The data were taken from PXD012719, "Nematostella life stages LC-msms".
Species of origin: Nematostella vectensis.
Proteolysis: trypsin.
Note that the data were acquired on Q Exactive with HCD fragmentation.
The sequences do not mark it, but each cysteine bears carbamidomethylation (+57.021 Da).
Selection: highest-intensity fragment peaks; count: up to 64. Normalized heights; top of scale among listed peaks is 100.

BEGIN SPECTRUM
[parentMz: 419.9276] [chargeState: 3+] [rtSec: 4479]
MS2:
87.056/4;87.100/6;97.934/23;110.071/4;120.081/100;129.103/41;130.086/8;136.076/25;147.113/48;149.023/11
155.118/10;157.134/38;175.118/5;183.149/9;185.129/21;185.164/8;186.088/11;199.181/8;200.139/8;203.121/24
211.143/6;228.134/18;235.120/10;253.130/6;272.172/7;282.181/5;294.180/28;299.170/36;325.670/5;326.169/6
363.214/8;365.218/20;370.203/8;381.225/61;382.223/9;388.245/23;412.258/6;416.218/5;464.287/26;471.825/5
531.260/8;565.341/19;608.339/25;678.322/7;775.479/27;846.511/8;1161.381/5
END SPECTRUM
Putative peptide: LANLAPLAIPHK, secure
Modifications: none
Elemental formula: C59H100N16O14
Backbone bonds with an ion: 7 of 11
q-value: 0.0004
Source protein: Cytochrome P450 (NEMVEDRAFT_v1g238893, A7RK94)
Observed mass: 1256.761 Da
Residues the ladder does not order: L1-A2, P6-L7, A8-I9, P10-H11
Ion assignments: 87.056 immonium N, 110.071 immonium H, 129.103 y1-H2O, 130.086 y1-NH3, 147.113 y1, 157.134 a2, 185.129 b2, 282.181 internal LAP, 299.170 b3, 363.214 y3-H2O, 381.225 y3, 388.245 y7++, 412.258 b4, 565.341 y5, 775.479 y7, 846.511 y8